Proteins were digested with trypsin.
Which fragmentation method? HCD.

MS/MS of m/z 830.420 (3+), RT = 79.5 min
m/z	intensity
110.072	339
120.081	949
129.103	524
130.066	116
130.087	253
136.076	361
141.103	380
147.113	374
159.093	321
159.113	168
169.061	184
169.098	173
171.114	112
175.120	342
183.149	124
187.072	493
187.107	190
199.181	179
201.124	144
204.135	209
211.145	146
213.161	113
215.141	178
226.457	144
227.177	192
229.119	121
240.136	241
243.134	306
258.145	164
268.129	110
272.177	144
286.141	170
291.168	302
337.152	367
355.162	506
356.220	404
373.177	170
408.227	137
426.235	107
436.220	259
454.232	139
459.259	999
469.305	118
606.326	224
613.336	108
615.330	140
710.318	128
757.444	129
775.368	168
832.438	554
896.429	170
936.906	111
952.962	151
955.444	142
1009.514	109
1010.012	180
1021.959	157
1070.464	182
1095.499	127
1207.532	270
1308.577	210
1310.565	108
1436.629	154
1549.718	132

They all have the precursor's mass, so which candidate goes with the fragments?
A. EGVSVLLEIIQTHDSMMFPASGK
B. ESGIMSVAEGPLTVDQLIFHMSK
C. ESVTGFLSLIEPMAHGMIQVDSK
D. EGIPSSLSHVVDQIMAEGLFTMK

Which one? A, EGVSVLLEIIQTHDSMMFPASGK. Matched b and y ion counts: 18 for A, 2 for B, 1 for C and 2 for D.

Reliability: 0.99
Peak assignments:
immonium H 110.072
immonium F 120.081
y1-H2O 129.103
y1-NH3 130.087
internal PA-CO 141.103
y1 147.113
b2-H2O 169.061
internal PA 169.098
b2 187.072
y2-NH3 187.107
internal LL-CO 199.181
y2 204.135
internal VL 213.161
internal LE-CO 215.141
internal LL 227.177
internal LE 243.134
a3 258.145
b3-H2O 268.129
b3 286.141
y3 291.168
b4-H2O 355.162
internal LLE 356.220
b4 373.177
b5-H2O 454.232
y5 459.259
internal LLEI 469.305
y6 606.326
y14++ 775.368
y16++ 896.429
y17++ 952.962
y9 955.444
y18++ 1009.514
y18++ 13C 1010.012
y10 1070.464
y11 1207.532
y12 1308.577
y13 1436.629
y14 1549.718